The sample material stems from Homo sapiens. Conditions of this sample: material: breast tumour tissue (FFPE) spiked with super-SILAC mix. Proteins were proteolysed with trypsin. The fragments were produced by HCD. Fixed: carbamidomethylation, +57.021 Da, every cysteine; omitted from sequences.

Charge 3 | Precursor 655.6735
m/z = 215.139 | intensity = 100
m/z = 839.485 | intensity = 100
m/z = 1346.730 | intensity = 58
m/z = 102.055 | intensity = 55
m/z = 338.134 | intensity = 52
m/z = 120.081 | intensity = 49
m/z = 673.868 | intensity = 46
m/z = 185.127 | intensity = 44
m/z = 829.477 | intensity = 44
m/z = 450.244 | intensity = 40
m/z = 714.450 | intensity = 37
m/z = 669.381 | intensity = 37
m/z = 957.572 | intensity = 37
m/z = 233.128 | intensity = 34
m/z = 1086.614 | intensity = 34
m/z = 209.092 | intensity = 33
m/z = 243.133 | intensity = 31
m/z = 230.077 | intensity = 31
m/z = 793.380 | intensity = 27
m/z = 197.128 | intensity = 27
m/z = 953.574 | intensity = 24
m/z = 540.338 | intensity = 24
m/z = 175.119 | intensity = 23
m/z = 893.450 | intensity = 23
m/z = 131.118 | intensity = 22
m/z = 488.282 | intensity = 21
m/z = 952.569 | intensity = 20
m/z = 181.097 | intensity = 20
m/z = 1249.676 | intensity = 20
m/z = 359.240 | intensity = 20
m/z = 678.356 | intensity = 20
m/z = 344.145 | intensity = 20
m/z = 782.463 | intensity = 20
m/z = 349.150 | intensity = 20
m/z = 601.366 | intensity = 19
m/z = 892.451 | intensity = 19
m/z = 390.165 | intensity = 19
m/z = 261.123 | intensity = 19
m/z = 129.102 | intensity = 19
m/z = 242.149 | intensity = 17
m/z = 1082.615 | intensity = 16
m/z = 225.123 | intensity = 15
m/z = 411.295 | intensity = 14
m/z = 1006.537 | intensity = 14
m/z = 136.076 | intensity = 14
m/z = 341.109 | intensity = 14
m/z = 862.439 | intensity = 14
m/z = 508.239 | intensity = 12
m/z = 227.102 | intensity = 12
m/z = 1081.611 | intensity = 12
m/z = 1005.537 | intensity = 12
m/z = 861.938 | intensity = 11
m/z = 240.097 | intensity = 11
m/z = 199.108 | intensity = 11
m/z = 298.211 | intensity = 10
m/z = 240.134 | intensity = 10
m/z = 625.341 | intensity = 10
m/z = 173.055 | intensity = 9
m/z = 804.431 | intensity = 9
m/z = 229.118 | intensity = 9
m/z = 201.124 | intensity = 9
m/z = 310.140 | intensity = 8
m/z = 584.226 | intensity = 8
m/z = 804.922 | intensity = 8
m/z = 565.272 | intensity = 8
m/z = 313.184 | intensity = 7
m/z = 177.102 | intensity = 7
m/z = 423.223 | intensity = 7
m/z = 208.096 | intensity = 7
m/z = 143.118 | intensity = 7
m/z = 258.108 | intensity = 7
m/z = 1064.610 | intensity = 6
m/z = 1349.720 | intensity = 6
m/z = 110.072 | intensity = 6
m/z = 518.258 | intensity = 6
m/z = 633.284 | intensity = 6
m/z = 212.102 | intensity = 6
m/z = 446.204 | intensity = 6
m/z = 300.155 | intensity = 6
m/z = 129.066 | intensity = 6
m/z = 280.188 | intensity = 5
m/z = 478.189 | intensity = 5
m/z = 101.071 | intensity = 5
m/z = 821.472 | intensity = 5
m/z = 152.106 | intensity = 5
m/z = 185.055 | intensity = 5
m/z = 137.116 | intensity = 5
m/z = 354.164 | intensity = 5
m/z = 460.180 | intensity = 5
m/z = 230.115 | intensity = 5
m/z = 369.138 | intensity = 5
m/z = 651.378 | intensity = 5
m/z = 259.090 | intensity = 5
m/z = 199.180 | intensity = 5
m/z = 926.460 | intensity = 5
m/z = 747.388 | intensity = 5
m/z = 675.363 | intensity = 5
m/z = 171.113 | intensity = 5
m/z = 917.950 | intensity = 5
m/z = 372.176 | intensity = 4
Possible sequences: {"LEN[+0.9840]GGFPYEKDLIEAIR": 0.99}
Modified residues: deamidation on N3
Precursor mass error: +4.9 ppm
Bond coverage: 13 of 16
Protein's organism: Homo sapiens
Precursor neutral mass: 1963.999 Da
Order not fixed by the main ion series: G4-F6, A15-I16
Explained peaks:
215.139	a(2)+
1346.730	y(11)+
102.055	imm E
120.081	imm F
673.868	y(11)++
829.477	y(7)+
714.450	y(6)+
957.572	y(8)+
1086.614	y(9)+
243.133	b(2)+
230.077	int N[+0.9840]GG
175.119	y(1)+
488.282	y(4)+
1249.676	y(10)+
359.240	y(3)+
601.366	y(5)+
390.165	int PYE
225.123	b(2)-H2O+
136.076	imm Y
862.439	y(15)++ isotope
861.938	y(15)++
625.341	y(10)++
804.431	y(14)++
518.258	int PYEK
633.284	int PYEKD
926.460	y(16)++
917.950	y(16)-NH3++